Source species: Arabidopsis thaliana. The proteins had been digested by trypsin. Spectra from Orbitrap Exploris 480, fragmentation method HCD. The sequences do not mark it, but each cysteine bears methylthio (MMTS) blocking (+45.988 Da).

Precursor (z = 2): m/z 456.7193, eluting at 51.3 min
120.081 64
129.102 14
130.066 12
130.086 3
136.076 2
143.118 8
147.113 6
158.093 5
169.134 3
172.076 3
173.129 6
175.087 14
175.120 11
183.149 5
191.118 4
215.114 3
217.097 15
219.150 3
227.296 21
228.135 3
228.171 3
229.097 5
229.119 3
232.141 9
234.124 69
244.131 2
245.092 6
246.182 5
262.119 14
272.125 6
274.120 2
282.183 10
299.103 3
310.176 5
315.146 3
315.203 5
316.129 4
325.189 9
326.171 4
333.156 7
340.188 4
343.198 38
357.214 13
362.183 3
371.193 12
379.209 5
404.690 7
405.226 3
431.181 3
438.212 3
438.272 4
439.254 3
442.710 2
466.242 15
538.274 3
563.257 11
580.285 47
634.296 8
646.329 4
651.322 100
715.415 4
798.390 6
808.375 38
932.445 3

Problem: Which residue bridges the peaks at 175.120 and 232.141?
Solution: That is a gap of 57.021, so it matches glycine (G) (residue mass 57.021).

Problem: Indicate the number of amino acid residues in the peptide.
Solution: Its length is 8 residues.

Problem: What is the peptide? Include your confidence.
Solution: NFANSFGR - 0.99

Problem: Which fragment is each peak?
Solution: 651.322 y6, 234.124 a2, 120.081 imm(F), 580.285 y5, 466.242 y4, 262.119 b2, 175.120 y1, 563.257 y5-NH3, 232.141 y2, 634.296 y6-NH3, 333.156 b3, 245.092 b2-NH3, 798.390 y7, 379.209 y3, 158.093 y1-NH3, 316.129 b3-NH3, 362.183 y3-NH3, 215.114 y2-NH3, 315.146 b3-H2O

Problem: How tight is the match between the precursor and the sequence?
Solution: Against the calculated m/z of 456.7198, the error is -1.0 ppm.

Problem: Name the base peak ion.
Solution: mz=651.322; ion=y6; description=the last 6 residues (ANSFGR), charge 1+

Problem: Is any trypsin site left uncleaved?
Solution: Count: 0.